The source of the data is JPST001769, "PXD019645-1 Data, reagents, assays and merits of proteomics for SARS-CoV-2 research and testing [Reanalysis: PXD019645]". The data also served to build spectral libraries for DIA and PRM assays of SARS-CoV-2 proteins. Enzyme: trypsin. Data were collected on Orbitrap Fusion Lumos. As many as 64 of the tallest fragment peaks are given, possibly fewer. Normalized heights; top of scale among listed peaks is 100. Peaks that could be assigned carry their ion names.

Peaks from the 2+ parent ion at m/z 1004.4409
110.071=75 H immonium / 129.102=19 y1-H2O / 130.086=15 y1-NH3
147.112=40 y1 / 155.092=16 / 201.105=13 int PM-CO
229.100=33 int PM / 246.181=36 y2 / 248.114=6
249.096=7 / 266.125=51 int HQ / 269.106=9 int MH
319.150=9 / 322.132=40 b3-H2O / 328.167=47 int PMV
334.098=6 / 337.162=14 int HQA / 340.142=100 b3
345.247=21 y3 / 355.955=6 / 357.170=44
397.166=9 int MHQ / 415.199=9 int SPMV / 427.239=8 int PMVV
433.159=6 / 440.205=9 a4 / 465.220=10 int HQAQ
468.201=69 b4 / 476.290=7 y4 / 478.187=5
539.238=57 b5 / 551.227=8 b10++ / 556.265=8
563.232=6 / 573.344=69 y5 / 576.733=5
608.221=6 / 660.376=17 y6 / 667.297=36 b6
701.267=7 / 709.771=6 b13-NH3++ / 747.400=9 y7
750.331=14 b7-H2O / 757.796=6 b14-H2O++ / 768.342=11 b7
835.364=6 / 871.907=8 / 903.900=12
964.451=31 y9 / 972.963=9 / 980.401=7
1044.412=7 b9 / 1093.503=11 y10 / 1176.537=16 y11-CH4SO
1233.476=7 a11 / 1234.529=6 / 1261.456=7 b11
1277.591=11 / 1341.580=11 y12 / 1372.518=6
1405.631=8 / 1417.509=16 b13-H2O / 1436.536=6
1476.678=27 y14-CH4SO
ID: AMHQAQTM(+15.99)EGC(+57.02)SSPMVVK (confidence 99%)
Modifications: oxidation on M8 and carbamidomethylation on C11
Precursor error: -0.5 ppm
Explained intensity: 82%
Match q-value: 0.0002